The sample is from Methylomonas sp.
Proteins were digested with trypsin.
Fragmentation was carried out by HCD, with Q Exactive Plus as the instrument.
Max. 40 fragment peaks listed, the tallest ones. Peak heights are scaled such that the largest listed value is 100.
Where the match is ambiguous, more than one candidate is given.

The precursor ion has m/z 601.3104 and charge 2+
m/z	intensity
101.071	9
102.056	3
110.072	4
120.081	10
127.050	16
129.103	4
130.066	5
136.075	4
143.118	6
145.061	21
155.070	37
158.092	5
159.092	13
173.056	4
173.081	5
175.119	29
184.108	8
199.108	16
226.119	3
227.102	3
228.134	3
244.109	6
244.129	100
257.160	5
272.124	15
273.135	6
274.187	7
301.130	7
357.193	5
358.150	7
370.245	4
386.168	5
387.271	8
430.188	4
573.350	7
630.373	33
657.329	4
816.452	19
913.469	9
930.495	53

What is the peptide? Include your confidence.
{"[Carbamidomethyl]-DVNWGWLVR": "85%"}

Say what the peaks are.
a2 244.129
y7 930.495
y5 630.373
y1 175.119
a1 145.061
y6 816.452
b2 272.124
imm(W) 159.092
y7-NH3 913.469
y3 387.271
NW internal 301.130
y4 573.350
y2 274.187
NWG internal 358.150
WG internal 244.109
NW-CO internal 273.135
b3 386.168
y1-NH3 158.092
GWL internal 357.193
y2-NH3 257.160
b1 173.056
y3-NH3 370.245
WGW internal 430.188

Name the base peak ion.
For m/z 244.129, the assignment is a2: the first 2 residues (DV), charge 1+, minus CO.

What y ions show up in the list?
y1, y2, y3, y4, y5, y6 and y7.

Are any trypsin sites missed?
No, none.

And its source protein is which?
Cytochrome b (A1353_20230, A0A177M317, Methylomonas methanica), residues 80 to 88 (shared; other genes: 5).